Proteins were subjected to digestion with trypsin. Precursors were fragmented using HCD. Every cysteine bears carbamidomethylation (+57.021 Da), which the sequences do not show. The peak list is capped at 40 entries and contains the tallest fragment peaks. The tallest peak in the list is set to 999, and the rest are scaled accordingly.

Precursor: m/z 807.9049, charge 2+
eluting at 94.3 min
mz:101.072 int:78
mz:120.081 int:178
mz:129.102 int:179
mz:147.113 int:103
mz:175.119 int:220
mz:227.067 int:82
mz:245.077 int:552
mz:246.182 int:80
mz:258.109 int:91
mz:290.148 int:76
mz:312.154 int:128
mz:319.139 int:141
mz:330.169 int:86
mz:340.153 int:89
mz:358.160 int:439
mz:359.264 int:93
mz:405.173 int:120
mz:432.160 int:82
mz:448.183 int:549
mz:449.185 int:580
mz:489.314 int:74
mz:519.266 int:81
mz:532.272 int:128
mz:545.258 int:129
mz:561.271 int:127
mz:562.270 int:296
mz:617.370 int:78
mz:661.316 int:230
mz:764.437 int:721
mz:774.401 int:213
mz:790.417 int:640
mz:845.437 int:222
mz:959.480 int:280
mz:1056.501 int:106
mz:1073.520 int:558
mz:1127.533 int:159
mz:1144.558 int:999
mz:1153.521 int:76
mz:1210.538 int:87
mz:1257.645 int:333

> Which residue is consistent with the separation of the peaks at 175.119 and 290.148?
Measured gap 115.029 versus residue mass 115.027: a match to aspartate (D).

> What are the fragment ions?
[(175.119, "y1 +R"), (290.148, "y2 +D"), (532.272, "y4 +EI"), (661.316, "y5 +E"), (774.401, "y6 +I"), (845.437, "y7 +A"), (959.480, "y8 +N"), (1073.520, "y9 +N"), (1144.558, "y10 +A"), (1257.645, "y11 +I"), (245.077, "b2 +ED"), (358.160, "b3 +I"), (1056.501, "y9-NH3"), (1127.533, "y10-NH3"), (227.067, "b2-H2O"), (340.153, "b3-H2O"), (330.169, "a3")]

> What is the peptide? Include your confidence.
EDIIANNAIEEIDR
Reliability: confident, 99%

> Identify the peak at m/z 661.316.
m/z: 661.316 | Ion: y5 | Description: the last 5 residues (EEIDR), charge 1+

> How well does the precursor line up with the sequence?
Theoretical m/z = 807.9021, thus error = +3.4 ppm.

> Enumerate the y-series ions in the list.
y1, y2, y4, y5, y6, y7, y8, y9, y10 and y11.

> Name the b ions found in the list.
b2 and b3.